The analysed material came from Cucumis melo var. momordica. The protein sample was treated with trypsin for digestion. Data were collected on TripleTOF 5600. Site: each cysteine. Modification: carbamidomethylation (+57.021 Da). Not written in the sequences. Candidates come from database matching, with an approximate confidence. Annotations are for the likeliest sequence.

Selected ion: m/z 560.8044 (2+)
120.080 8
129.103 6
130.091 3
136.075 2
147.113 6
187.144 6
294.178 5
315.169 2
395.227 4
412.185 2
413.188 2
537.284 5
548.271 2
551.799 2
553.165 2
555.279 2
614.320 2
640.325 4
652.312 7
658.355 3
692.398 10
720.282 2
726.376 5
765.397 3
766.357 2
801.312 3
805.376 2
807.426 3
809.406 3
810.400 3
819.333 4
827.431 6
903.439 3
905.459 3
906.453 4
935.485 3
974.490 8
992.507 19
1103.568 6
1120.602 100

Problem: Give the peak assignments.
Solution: 120.080 imm. F | 129.103 y1-H2O | 147.113 y1 | 294.178 y2 | 315.169 b3 | 395.227 y3 | 412.185 b4-NH3 | 551.799 precursor-H2O++ | 692.398 y6 | 726.376 b7 | 809.406 b8-H2O | 810.400 b8-NH3 | 827.431 b8 | 935.485 y8 | 974.490 b9 | 992.507 y9 | 1120.602 precursor

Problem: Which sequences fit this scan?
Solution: KGENPSITFK (99%)